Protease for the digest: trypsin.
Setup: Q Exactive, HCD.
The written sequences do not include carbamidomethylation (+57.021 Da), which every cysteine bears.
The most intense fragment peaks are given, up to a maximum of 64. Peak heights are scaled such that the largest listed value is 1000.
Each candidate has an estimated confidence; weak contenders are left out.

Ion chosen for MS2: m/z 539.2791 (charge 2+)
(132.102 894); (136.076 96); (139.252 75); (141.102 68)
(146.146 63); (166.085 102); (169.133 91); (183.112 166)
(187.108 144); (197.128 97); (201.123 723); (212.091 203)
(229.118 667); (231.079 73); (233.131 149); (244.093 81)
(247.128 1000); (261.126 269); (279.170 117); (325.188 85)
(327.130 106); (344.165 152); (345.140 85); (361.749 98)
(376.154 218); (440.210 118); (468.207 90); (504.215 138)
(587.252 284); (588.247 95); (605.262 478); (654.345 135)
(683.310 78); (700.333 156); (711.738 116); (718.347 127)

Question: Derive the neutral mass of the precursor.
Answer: It is 1076.544 Da, since (m/z − 1.00728) × 2 gives that value.

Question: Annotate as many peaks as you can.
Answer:
- 132.10: y1
- 247.13: y2
- 261.13: b2
- 376.15: b3
- 504.22: b4
- 605.26: b5
- 718.35: b6
- 229.12: y2-H2O
- 197.13: b2-CH4SO
- 587.25: b5-H2O
- 654.35: b6-CH4SO
- 700.33: b6-H2O
- 233.13: a2
- 244.09: int(DQ)
- 327.13: int(DQT-H2O)
- 345.14: int(DQT)

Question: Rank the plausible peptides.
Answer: M[+15.9949]LDQTLLDL (99%)

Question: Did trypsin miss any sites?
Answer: No.

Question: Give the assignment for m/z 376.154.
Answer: m/z 376.154 represents b3, namely the first 3 residues (MLD), charge 1+.